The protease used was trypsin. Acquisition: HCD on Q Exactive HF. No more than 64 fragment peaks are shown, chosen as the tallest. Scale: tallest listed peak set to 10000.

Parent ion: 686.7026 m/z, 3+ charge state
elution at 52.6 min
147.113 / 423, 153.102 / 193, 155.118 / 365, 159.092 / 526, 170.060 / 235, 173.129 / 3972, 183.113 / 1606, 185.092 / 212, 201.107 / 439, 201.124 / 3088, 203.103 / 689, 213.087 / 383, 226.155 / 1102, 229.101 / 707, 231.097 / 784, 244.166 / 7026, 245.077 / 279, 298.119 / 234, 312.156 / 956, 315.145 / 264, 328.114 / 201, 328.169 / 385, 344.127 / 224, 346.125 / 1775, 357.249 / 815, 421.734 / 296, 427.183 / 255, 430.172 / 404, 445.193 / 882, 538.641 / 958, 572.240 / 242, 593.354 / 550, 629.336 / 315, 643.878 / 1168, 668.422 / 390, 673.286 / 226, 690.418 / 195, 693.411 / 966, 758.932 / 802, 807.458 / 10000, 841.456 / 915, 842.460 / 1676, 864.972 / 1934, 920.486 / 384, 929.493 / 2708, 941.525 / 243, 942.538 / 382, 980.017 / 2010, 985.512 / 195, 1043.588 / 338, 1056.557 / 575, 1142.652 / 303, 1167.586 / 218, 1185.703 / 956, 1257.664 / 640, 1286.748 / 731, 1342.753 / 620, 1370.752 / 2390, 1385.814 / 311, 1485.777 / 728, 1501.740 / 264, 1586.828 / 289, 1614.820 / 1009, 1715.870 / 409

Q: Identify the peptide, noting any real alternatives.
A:
- VTEDPMVTPLRELGYLPK (very strong, 99%)

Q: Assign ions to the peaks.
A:
* 147.113 = y1+
* 244.166 = y2+
* 357.249 = y3+
* 690.418 = y6+
* 1185.703 = y10+
* 593.354 = y10++
* 1286.748 = y11+
* 643.878 = y11++
* 1385.814 = y12+
* 693.411 = y12++
* 758.932 = y13++
* 807.458 = y14++
* 864.972 = y15++
* 929.493 = y16++
* 980.017 = y17++
* 201.124 = b2+
* 445.193 = b4+
* 673.286 = b6+
* 226.155 = y2-H2O+
* 920.486 = y16-H2O++
* 183.113 = b2-H2O+
* 312.156 = b3-H2O+
* 427.183 = b4-H2O+
* 173.129 = a2+
* 185.092 = internal DP-CO
* 201.107 = internal PM-CO
* 203.103 = internal TE-CO
* 213.087 = internal DP
* 229.101 = internal PM
* 231.097 = internal TE
* 245.077 = internal ED
* 328.114 = internal TED-H2O
* 328.169 = internal PMV
* 344.127 = internal DPM
* 346.125 = internal TED

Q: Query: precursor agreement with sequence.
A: -0.4 ppm, based on a calculated m/z of 686.7028.

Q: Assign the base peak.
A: m/z 807.458 is identified as y14++, representing the last 14 residues (PMVTPLRELGYLPK), charge 2+.

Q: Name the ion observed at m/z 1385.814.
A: Ion: y12+. m/z: 1385.814. Corresponds to the last 12 residues (VTPLRELGYLPK), charge 1+.